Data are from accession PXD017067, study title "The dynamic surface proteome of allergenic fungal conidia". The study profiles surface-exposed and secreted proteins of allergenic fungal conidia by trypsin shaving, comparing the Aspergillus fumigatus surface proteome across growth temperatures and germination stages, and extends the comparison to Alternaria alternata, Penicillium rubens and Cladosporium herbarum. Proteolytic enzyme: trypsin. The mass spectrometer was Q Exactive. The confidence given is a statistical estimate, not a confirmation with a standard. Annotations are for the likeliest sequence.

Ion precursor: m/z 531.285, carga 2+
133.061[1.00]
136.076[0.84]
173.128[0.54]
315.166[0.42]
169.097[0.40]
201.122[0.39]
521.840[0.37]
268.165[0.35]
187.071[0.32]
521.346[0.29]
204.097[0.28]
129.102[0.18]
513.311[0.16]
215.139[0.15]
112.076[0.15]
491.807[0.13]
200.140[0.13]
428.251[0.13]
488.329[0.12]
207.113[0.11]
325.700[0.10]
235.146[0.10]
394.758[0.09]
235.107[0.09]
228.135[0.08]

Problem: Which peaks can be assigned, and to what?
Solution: 133.06: y1; 204.10: y2; 201.12: b2; 315.17: b3; 428.25: b4; 187.07: y2-NH3; 173.13: a2; 169.10: internal PA; 200.14: internal NL-CO; 207.11: internal YA-CO; 228.14: internal NL; 235.11: internal YA; 268.17: internal PAV; 136.08: imm(Y)

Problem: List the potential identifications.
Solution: TVNLPAVYAN - 99%

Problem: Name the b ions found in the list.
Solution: b2, b3 and b4.